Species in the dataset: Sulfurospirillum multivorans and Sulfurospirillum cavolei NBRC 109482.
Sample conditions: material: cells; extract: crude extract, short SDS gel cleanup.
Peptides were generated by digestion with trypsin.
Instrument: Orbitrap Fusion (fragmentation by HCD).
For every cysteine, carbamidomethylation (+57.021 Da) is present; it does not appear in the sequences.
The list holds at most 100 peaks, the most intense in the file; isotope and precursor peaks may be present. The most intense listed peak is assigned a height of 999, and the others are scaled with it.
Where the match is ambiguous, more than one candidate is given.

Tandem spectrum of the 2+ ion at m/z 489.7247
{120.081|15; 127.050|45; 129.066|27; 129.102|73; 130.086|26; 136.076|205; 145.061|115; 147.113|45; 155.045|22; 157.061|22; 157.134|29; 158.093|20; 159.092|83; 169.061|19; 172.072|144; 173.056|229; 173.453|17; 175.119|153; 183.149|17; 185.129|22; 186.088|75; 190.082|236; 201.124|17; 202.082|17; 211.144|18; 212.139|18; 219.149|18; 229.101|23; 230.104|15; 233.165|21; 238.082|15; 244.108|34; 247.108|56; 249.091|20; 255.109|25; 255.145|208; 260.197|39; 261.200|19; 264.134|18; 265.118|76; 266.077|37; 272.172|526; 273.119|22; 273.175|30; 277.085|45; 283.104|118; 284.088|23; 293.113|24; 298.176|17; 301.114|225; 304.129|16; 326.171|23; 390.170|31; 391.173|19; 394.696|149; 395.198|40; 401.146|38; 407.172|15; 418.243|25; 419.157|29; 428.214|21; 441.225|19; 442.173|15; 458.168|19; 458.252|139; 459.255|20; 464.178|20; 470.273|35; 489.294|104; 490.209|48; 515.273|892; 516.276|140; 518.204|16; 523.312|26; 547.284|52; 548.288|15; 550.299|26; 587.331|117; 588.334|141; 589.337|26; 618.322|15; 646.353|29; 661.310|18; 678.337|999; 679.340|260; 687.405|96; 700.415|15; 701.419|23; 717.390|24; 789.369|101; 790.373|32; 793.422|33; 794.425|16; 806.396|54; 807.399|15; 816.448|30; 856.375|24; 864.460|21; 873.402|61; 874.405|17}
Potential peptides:
1) DGQYGWPR [secure, 99%]
Mods: none
Molecular formula: C44H59N13O13
Monoisotopic mass: 977.4355 Da
Mass error: -0.7 ppm
Share of listed intensity explained: 64%
Bond coverage: 6 of 7
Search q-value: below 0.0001
From protein: Rhodanese domain-containing protein (SMUL_0902, A0AA86AL17)
Residues: 130-137
Precursor neutral mass: 977.435 Da
Residues the ladder does not order: D1-G2
What each peak is: 136.076 immonium Y, 145.061 a2, 155.045 b2-H2O, 158.093 y1-NH3, 159.092 immonium W, 173.056 b2, 175.119 y1, 186.088 int GQ, 244.108 int GW, 255.145 y2-NH3, 272.172 y2, 273.119 a3, 273.175 y2 isotope, 283.104 b3-H2O, 284.088 b3-NH3, 301.114 b3, 407.172 int YGW, 441.225 y3-NH3, 458.252 y3, 459.255 y3 isotope, 464.178 b4, 515.273 y4, 516.276 y4 isotope, 661.310 y5-NH3, 678.337 y5, 679.340 y5 isotope, 789.369 y6-NH3, 790.373 y6-NH3 isotope, 806.396 y6, 807.399 y6 isotope